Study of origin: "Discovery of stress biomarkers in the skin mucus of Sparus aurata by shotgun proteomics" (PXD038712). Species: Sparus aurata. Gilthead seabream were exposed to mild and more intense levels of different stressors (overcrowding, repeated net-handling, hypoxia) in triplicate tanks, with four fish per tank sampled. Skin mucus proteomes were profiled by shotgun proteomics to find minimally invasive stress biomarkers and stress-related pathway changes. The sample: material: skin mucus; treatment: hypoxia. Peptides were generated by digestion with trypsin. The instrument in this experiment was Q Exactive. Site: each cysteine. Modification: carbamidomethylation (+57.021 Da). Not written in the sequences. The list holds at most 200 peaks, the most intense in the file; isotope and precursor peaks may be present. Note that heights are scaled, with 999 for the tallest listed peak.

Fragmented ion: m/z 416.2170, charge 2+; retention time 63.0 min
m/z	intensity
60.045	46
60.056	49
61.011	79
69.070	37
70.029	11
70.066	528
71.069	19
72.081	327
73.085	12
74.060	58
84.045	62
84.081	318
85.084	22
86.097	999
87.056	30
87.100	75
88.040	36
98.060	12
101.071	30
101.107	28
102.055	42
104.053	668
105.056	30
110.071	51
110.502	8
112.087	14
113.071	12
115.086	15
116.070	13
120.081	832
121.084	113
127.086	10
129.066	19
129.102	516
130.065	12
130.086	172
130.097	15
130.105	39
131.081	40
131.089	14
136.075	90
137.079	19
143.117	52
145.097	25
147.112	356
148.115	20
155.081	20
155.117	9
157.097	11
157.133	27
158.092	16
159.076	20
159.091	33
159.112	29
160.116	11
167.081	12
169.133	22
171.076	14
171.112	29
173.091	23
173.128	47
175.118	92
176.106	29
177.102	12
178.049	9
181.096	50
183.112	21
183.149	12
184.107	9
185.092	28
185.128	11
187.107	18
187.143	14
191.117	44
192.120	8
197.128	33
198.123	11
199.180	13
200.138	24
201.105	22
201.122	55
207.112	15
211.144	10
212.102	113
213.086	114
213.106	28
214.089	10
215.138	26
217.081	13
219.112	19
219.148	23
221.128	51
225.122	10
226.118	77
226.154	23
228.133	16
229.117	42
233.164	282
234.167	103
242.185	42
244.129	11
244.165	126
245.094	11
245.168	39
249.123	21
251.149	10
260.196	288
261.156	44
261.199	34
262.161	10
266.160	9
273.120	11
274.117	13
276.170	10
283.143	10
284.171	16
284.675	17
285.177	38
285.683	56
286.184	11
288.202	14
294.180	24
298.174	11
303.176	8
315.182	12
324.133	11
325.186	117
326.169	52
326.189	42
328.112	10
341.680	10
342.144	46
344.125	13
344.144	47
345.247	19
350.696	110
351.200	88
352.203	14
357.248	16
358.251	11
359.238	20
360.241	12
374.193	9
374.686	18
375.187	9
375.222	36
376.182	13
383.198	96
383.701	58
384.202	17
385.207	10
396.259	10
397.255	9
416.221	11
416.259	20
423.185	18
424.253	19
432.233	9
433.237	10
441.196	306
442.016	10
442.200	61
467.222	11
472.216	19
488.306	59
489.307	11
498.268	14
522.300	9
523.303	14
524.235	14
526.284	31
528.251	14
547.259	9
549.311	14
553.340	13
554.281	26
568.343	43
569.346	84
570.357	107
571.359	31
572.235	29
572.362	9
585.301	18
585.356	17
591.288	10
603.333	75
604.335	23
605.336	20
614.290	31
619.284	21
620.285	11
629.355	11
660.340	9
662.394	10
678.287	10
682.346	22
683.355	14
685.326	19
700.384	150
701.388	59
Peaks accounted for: Imm-L/I 86.10 | Imm-M 104.05 | Imm-P 70.07 | y1-18 129.10 | y1 147.11 | Imm-K-17 84.08 | int. PDLD 441.20 | y2 260.20 | y1-17 130.09 | y6 700.38 | y6^2 350.70 | y6^2 iso1 351.20 | y5 603.33 | Imm-L/I iso1 87.10 | int. PDLD iso1 442.20 | y6 iso1 701.39 | y4 488.31 | int. PDL 326.17 | int. DLD 344.14 | y2-18 242.19 | y3 375.22 | Imm-D 88.04 | y2 iso1 261.20 | Imm-M iso1 105.06 | b5 572.24 | Imm-K 101.11 | int. PDLDI 554.28 | y5 iso1 604.34 | a2 201.11 | Imm-K-17 iso1 85.08 | y1 iso1 148.12 | Imm-P iso1 71.07 | b6 685.33 | b3 344.13 | y4 iso1 489.31
Suggested sequence: MPDLDIK
Conf.: near certain
Alternative assignments: -
Elemental formula: C36H62N8O12S; Mass error: -1.6 ppm; Matched intensity: 48%; Bonds covered: 6 of 6; Protein match: AHNAK nucleoprotein (AHNAK, A0A671VWS5); Residues: 932-938; Precursor neutral mass: 830.419 Da; Residues whose order the peaks leave open: none